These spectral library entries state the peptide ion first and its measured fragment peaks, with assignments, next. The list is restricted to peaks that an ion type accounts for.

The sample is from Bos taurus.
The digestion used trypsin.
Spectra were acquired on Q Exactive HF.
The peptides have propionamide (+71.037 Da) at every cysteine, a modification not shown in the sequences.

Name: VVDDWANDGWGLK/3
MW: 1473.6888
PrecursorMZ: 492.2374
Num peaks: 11
129.102 68 y1-H2O
147.113 23 y1
159.091 100 immonium W
171.149 46 a2
199.144 22 b2
317.218 42 y3
417.138 20 internal DDW
503.295 20 y4
560.314 33 y5
675.349 33 y6
789.388 48 y7
Estimated confidence: 99%

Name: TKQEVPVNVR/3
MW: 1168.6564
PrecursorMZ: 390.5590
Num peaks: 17
84.045 10 immonium E-H2O
84.081 18 immonium K-NH3
102.055 7 immonium E
175.119 32 y1
230.150 6 b2
244.129 7 b4 2+
292.679 47 y5 2+
311.170 7 internal PVN
357.176 7 internal QEV
358.208 8 b3
388.230 41 y3
469.240 8 b4-H2O
487.300 18 y4
567.323 6 y5-NH3
568.310 5 b5-H2O
584.351 100 y5
586.324 6 b5
Estimated confidence: 99%

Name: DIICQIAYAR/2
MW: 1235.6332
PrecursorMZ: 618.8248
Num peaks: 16
86.097 100 immonium L/I
101.071 6 immonium Q
136.075 21 immonium Y
175.118 21 y1
201.123 51 a2
229.118 31 b2
246.156 9 y2
288.136 10 internal IC
303.112 7 internal CQ
409.216 8 y3
448.226 11 y7 2+
480.257 19 y4
593.343 20 y5
721.398 22 y6
895.443 45 y7
1008.523 15 y8
Estimated confidence: 99%

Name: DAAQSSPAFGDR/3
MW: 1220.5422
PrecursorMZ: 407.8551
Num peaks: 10
88.040 33 a1
120.081 100 immonium F
159.076 38 a2
175.119 75 y1
187.072 65 b2
331.668 47 y6 2+
347.168 55 y3
494.237 85 y4
565.274 43 y5
662.325 65 y6
Estimated confidence: 99%